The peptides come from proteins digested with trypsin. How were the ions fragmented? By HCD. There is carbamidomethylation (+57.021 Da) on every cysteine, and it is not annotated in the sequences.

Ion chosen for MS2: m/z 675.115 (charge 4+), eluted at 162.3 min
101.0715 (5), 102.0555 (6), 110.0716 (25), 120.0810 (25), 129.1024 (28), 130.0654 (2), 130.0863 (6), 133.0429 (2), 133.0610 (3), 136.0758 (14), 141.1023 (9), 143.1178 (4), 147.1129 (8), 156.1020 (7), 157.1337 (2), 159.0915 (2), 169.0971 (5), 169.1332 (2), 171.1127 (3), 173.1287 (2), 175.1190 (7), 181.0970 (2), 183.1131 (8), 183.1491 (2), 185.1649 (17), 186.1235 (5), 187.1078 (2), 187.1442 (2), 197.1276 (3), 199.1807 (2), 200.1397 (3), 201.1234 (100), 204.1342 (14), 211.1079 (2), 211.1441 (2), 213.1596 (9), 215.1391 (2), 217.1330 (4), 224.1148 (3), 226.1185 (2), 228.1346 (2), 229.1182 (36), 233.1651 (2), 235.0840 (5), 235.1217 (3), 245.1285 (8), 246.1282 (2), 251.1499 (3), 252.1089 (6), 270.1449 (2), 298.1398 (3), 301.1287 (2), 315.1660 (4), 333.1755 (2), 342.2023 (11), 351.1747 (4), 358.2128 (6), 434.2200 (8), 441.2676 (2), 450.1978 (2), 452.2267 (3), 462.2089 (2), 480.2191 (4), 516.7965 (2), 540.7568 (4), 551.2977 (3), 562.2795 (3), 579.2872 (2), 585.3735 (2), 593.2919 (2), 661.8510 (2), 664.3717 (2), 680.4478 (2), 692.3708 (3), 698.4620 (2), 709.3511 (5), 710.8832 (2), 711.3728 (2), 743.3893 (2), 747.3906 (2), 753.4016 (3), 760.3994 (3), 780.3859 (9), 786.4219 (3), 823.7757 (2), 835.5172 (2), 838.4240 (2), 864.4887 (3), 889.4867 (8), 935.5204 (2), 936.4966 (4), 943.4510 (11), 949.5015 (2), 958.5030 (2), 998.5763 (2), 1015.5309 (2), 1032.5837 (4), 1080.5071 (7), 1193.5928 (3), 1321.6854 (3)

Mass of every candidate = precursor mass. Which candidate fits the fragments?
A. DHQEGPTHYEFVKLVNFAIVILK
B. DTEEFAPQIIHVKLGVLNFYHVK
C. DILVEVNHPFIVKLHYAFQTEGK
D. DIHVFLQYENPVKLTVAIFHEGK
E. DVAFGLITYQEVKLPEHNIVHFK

Candidate C. Matching b and y ions: 2 for A, 2 for B, 18 for C, 5 for D and 2 for E.

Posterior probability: 99%
Annotated peaks:
m/z 147.1129: y1
m/z 204.1342: y2
m/z 333.1755: y3
m/z 434.2200: y4
m/z 562.2795: y5
m/z 709.3511: y6
m/z 780.3859: y7
m/z 943.4510: y8
m/z 1080.5071: y9
m/z 540.7568: y9 2+
m/z 1193.5928: y10
m/z 1321.6854: y11
m/z 710.8832: y12 2+
m/z 889.4867: y15 2+
m/z 823.7757: y21 3+
m/z 229.1182: b2
m/z 342.2023: b3
m/z 441.2676: b4
m/z 129.1024: y1-H2O
m/z 130.0863: y1-NH3
m/z 186.1235: y2-H2O
m/z 187.1078: y2-NH3
m/z 315.1660: y3-H2O
m/z 949.5015: y16-NH3 2+
m/z 211.1079: b2-H2O
m/z 452.2267: b8-NH3 2+
m/z 201.1234: a2
m/z 185.1649: internal LV-CO
m/z 213.1596: internal LV
m/z 217.1330: internal PF-CO
m/z 224.1148: internal NH-CO
m/z 245.1285: internal PF
m/z 251.1499: internal LH
m/z 252.1089: internal NH
m/z 301.1287: internal HY
m/z 351.1747: internal VNH
m/z 358.2128: internal PFI
m/z 480.2191: internal EVNH
m/z 585.3735: internal PFIVK
m/z 698.4620: internal PFIVKL
m/z 101.0715: immonium Q
m/z 102.0555: immonium E
m/z 110.0716: immonium H
m/z 120.0810: immonium F
m/z 136.0758: immonium Y